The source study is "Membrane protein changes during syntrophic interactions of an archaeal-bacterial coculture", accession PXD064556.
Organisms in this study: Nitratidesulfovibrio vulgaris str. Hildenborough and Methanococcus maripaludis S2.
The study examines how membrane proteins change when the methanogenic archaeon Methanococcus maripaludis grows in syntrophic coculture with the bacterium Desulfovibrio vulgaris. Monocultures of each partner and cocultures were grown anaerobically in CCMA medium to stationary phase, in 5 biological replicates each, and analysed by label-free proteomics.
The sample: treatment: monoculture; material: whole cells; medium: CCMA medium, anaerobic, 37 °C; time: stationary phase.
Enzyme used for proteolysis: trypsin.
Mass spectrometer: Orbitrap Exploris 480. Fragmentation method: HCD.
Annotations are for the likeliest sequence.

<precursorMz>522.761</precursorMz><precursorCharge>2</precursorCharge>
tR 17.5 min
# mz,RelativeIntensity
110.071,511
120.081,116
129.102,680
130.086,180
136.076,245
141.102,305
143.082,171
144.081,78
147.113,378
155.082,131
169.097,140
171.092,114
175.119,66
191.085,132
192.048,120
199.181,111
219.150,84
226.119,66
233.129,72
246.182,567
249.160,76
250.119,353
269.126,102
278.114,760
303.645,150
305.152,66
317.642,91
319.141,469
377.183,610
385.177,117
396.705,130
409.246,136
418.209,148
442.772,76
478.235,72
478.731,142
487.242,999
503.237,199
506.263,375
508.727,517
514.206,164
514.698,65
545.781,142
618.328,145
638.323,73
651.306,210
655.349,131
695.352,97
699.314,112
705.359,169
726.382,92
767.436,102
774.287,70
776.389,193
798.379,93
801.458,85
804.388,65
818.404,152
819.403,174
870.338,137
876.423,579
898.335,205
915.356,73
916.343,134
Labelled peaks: 110.071 = imm(H) | 136.076 = imm(Y) | 141.102 = a(2)+ | 169.097 = b(2)+ | 226.119 = b(3)+ | 269.126 = internal PGN | 319.141 = y(2)+ | 418.209 = y(3)+ | 478.235 = y(9)-H2O++ | 478.731 = y(9)-NH3++ | 487.242 = y(9)++ | 618.328 = y(5)+ | 705.359 = y(6)+ | 726.382 = b(8)+ | 819.403 = y(7)+ | 876.423 = y(8)+
Matches:
1) APGNSSIVHY, probability 99%
Modifications: none; Chemical formula: C46H69N13O15; Calculated monoisotopic mass: 1043.5036 Da; Backbone bonds with an ion: 7 of 9; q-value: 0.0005; Protein: Large ribosomal subunit protein eL34 (rpl34e, Q6LZK0); Position in protein: 18-27; Protein's organism: Methanococcus maripaludis; Neutral mass: 1043.507 Da; Termini: one end was not made by the enzyme; Order not fixed by the main ion series: S6-I7, H9-Y10